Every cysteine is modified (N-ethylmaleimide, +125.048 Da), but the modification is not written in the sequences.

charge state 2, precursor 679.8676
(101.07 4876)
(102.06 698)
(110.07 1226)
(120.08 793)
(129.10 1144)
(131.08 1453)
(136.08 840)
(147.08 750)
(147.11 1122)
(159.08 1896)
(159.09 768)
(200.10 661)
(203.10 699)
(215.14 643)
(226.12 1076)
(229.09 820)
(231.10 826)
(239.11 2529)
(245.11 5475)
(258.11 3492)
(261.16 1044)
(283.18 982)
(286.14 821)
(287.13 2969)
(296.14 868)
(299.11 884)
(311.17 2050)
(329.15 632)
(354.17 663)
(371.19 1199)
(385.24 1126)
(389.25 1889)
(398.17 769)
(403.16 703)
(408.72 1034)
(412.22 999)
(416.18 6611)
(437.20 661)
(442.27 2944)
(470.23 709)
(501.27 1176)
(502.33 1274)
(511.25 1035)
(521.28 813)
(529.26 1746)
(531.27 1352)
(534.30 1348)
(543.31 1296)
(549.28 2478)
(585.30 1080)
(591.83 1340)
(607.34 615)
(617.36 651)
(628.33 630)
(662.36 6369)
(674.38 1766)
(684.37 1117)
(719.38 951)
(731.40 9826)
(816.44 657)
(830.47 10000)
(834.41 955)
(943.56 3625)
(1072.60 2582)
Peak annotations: 147.11 is y1 | 389.25 is y2 | 502.33 is y3 | 617.36 is y4 | 674.38 is y5 | 731.40 is y6 | 830.47 is y7 | 943.56 is y8 | 1072.60 is y9 | 159.08 is b2 | 287.13 is b3 | 416.18 is b4 | 529.26 is b5 | 628.33 is b6 | 129.10 is y1-H2O | 591.83 is y10-H2O 2+ | 398.17 is b4-H2O | 511.25 is b5-H2O | 131.08 is a2 | 501.27 is a5 | 200.10 is int(AQ) | 258.11 is int(QE) | 286.14 is int(GDL) | 329.15 is int(AQE) | 371.19 is int(QEI) | 101.07 is immonium Q | 102.06 is immonium E
Peptide matches:
1. SAQEIVGGDLK[GG]K (high, 98%)
Mass error: +0.4 ppm; Intensity explained: 57%; Backbone bonds with an ion: 10 of 11; Source protein: Protein disulfide-isomerase 1 (pdi-1, Q17967); Residues: 244-255; Organism: Caenorhabditis elegans; Cleavage: one end was not made by the enzyme; Residues the ladder does not order: S1-A2

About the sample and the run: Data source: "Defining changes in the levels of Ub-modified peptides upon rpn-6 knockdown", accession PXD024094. The material is from Caenorhabditis elegans. The sample: material: whole worms; genotype: wild type; time: day 5 of adulthood; extract: diGly (K-ε-GG) peptide enrichment; treatment: rpn-6 RNAi. enzyme=trypsin. Acquisition details: instrument Q Exactive HF, fragmentation HCD.